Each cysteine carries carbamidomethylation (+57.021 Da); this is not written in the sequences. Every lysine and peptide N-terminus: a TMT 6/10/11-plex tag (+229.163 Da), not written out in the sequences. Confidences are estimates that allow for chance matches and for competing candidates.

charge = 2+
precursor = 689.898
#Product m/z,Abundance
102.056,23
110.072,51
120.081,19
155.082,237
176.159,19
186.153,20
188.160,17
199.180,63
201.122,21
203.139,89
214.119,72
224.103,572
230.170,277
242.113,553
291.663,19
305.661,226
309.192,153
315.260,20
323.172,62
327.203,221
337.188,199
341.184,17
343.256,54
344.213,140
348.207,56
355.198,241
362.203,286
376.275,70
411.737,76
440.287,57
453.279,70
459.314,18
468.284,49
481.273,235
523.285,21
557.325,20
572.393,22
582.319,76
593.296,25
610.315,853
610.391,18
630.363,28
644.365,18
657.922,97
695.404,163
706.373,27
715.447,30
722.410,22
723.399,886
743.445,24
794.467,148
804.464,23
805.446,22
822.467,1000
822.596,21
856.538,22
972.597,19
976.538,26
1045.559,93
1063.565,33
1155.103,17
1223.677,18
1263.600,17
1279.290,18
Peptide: NHEIVPGSLIA
Reliability: confident
Competing matches: -
Molecular formula: C59[13C]4H104N15[15N]O18
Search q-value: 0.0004
Neutral mass: 1377.781 Da
What each peak is: b5 at 822.467, b4 at 723.399, b3 at 610.315, int(PGS-H2O) at 224.103, int(PGS) at 242.113, tag ion at 230.170, int(PGSL) at 355.198, int(PG) at 155.082, b2 at 481.273, a4 at 695.404, a5 at 794.467, b1 at 344.213, b8-H2O at 1045.559, y2 at 203.139, b5++ at 411.737, a3 at 582.319, a2 at 453.279, Imm-H at 110.072, int(PGSLI) at 468.284, b8 at 1063.565, b4-NH3 at 706.373, b7 at 976.538, Imm-E at 102.056, b5-H2O at 804.464, b5-NH3 at 805.446, b8-H2O++ at 523.285, int(SL) at 201.122, y6 at 557.325, int(VPGS) at 341.184

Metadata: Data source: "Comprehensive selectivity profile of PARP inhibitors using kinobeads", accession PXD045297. The sample derives from Homo sapiens. The sample: material: lysate mix of HEK293, K-562, HepG2 cells and placenta; method: kinobeads pull-down, TMT labelled. The proteins had been digested by trypsin.